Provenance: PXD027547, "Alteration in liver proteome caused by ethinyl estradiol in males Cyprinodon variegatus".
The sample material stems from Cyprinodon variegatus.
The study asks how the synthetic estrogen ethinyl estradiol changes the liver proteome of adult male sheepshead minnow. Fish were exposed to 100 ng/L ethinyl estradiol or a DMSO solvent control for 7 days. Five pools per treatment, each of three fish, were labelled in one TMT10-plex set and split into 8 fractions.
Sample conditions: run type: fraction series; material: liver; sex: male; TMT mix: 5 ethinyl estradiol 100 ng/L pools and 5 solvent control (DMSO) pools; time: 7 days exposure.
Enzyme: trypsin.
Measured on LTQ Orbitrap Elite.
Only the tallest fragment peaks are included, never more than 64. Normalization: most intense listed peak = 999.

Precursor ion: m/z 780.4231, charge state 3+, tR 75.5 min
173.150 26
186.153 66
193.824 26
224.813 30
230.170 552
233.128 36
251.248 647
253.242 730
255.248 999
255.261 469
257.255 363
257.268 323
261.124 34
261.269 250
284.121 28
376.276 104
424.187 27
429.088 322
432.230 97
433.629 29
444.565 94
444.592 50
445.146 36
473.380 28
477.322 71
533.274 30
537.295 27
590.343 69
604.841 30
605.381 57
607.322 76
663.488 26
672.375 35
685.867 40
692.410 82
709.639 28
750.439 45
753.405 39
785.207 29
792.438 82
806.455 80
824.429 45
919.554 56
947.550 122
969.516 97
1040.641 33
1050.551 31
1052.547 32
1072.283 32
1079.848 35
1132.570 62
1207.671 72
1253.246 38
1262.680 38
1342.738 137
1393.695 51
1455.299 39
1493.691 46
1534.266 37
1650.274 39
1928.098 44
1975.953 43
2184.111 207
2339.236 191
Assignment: (tmt)-SDTGK(tmt)PYYYNSQTK(tmt)
Estimated confidence: good
PTMs: a TMT 6/10/11-plex tag on the N-terminus, a TMT 6/10/11-plex tag on K5 and a TMT 6/10/11-plex tag on K14
Chemical formula: C97[13C]12H166N21[15N]3O32
Monoisotopic mass: 2338.2414 Da
Precursor mass error: +2.6 ppm
Protein match: Pre-mRNA-processing factor 40 homolog A (A0A3Q2CDR4)
Location: 156-169
Observed mass: 2338.247 Da
Ions assigned:
173.150 26 unassigned
186.153 66 unassigned
193.824 26 unassigned
224.813 30 unassigned
230.170 552 whole tag
233.128 36 unassigned
251.248 647 unassigned
253.242 730 unassigned
255.248 999 unassigned
255.261 469 unassigned
257.255 363 unassigned
257.268 323 unassigned
261.124 34 unassigned
261.269 250 unassigned
284.121 28 unassigned
376.276 104 y1
424.187 27 unassigned
429.088 322 unassigned
432.230 97 b2
433.629 29 unassigned
444.565 94 unassigned
444.592 50 unassigned
445.146 36 unassigned
473.380 28 unassigned
477.322 71 y2
533.274 30 b3
537.295 27 unassigned
590.343 69 unassigned
604.841 30 unassigned
605.381 57 y3
607.322 76 unassigned
663.488 26 unassigned
672.375 35 unassigned
685.867 40 b8++
692.410 82 y4
709.639 28 unassigned
750.439 45 unassigned
753.405 39 unassigned
785.207 29 unassigned
792.438 82 unassigned
806.455 80 y5
824.429 45 b10++
919.554 56 a5
947.550 122 b5
969.516 97 y6
1040.641 33 unassigned
1050.551 31 unassigned
1052.547 32 unassigned
1072.283 32 unassigned
1079.848 35 unassigned
1132.570 62 y7
1207.671 72 b7
1253.246 38 unassigned
1262.680 38 unassigned
1342.738 137 unassigned
1393.695 51 unassigned
1455.299 39 unassigned
1493.691 46 unassigned
1534.266 37 unassigned
1650.274 39 unassigned
1928.098 44 unassigned
1975.953 43 unassigned
2184.111 207 unassigned
2339.236 191 prec